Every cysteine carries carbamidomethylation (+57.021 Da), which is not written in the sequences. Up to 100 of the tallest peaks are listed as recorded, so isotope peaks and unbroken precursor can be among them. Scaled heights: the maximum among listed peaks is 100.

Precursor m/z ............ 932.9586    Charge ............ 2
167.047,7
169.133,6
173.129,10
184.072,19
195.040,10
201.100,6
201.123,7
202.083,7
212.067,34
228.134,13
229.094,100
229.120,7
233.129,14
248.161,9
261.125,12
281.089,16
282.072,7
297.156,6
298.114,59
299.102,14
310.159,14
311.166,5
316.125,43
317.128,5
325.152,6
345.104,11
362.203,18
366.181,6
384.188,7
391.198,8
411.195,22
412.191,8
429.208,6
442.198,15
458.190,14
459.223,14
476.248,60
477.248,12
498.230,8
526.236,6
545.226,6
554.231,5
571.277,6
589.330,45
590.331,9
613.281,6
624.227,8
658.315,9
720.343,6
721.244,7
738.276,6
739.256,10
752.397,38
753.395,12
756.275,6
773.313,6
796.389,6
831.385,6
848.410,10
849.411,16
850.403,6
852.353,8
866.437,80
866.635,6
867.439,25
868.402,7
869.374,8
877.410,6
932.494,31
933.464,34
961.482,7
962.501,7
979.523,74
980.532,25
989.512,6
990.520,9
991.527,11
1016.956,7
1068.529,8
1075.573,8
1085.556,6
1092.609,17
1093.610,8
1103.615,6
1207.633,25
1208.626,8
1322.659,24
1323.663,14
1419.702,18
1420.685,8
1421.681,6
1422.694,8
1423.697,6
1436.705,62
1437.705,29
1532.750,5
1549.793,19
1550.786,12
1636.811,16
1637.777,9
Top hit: NNSLNDDIINYINNTK
Confidence in the match: near certain
Not ruled out: -
PTMs: none
Elemental formula: C78H125N23O30
Precursor error: +3.4 ppm
Explained intensity: 71%
Backbone bonds with an ion: 13 of 15
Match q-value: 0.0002
Observed mass: 1863.903 Da
Assigned peaks: y2 at 248.161, y3 at 362.203, y4 at 476.248, y5 at 589.330, y6 at 752.397, y7 at 866.437, y8 at 979.523, y9 at 1092.609, y10 at 1207.633, y11 at 1322.659, y12 at 1436.705, y13 at 1549.793, y14 at 1636.811, b2 at 229.094, b3 at 316.125, b4 at 429.208, b7 at 773.313, y4-NH3 at 459.223, y7-NH3 at 849.411, y8-NH3 at 962.501, y9-NH3 at 1075.573, y13-NH3 at 1532.750, b2-NH3 at 212.067, b3-H2O at 298.114, b3-NH3 at 299.102, b4-H2O at 411.195, b7-NH3 at 756.275, b8-NH3 at 869.374, a2 at 201.100, int SL-CO at 173.129, int NS-H2O at 184.072, int SL at 201.123, int NS at 202.083, int LN at 228.134, int DI at 229.120, int NDD at 345.104, int INY at 391.198, int LNDD at 458.190, b3 13C at 317.128, y4 13C at 477.248, y5 13C at 590.331, y6 13C at 753.395, y7 13C at 867.439, y8 13C at 980.532, y9 13C at 1093.610, y10 13C at 1208.626, y11 13C at 1323.663, y12 13C at 1437.705, y13 13C at 1550.786

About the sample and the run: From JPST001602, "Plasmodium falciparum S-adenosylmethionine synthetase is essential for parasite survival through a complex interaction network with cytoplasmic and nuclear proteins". Conditions of this sample: organism: Plasmodium falciparum; strain: NF54; extract: streptavidin pull-down of biotinylated proteins; method: nanoLC-MS/MS Orbitrap Exploris 480 DDA positive mode. The peptides result from digestion with trypsin. Fragmented using HCD.